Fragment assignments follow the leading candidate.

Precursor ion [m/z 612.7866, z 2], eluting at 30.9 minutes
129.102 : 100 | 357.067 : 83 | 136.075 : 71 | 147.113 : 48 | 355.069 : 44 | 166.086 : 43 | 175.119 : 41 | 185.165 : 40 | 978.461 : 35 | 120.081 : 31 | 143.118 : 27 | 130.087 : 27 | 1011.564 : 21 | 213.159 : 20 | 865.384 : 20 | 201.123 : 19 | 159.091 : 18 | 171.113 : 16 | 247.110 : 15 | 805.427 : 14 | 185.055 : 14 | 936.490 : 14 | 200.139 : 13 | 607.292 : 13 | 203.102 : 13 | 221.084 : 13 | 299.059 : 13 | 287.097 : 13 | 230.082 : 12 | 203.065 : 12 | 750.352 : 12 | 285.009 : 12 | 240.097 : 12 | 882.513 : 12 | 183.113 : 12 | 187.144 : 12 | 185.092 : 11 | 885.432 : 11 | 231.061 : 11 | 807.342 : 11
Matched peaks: 175.119 -> y1; 750.352 -> y6; 865.384 -> y7; 978.461 -> y8; 247.110 -> b2; 183.113 -> b2-CH4SO; 159.091 -> Imm-W
Candidate: VM[Oxidation]IDTWSSNR
Confidence in the match: fairly confident
Precursor mass error: -1.5 ppm | Intensity explained: 16%

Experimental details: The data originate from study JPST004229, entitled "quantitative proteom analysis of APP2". The origin of the sample is Arabidopsis thaliana. Cleavage enzyme: trypsin. Acquired on Orbitrap Exploris 480 with HCD.